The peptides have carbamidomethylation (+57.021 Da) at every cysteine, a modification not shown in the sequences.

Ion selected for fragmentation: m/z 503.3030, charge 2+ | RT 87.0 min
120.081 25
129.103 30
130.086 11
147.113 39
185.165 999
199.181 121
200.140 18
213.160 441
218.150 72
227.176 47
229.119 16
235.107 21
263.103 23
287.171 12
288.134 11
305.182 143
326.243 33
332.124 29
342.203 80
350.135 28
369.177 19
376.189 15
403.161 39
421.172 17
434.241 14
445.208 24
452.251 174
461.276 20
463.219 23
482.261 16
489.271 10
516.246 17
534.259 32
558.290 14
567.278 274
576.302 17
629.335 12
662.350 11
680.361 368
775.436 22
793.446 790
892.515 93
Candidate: LVIIDFSAK
Assignment confidence: 99%
Mods: none
Chemical formula: C48H80N10O13
Precursor mass error: +0.8 ppm
Cleavages seen: 8 of 8
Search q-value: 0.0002
Protein's organism: Ramazzottius varieornatus
Observed mass: 1004.591 Da
Assigned peaks: {"120.081": "F immonium", "129.103": "y(1)-H2O", "130.086": "y(1)-NH3", "147.113": "y(1)", "185.165": "a(2)", "199.181": "II-CO internal", "200.140": "y(2)-H2O", "213.160": "b(2)", "218.150": "y(2)", "227.176": "II internal", "229.119": "ID internal", "235.107": "FS internal", "263.103": "DF internal", "287.171": "y(3)-H2O", "305.182": "y(3)", "326.243": "b(3)", "332.124": "DFS-H2O internal", "342.203": "IID internal", "350.135": "DFS internal", "376.189": "IDF internal", "421.172": "DFSA internal", "434.241": "y(4)-H2O", "452.251": "y(4)", "463.219": "IDFS internal", "489.271": "IIDF internal", "567.278": "y(5)", "662.350": "y(6)-H2O", "680.361": "y(6)", "775.436": "y(7)-H2O", "793.446": "y(7)", "892.515": "y(8)"}

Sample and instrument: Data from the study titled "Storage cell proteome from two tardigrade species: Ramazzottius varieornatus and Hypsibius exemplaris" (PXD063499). The study covers Ramazzottius varieornatus and Hypsibius exemplaris. Recorded for this sample: material: storage cells; treatment: starved 48 h. Enzymatic digestion was performed using trypsin. MS2 spectra: HCD, acquired on Orbitrap Exploris 480.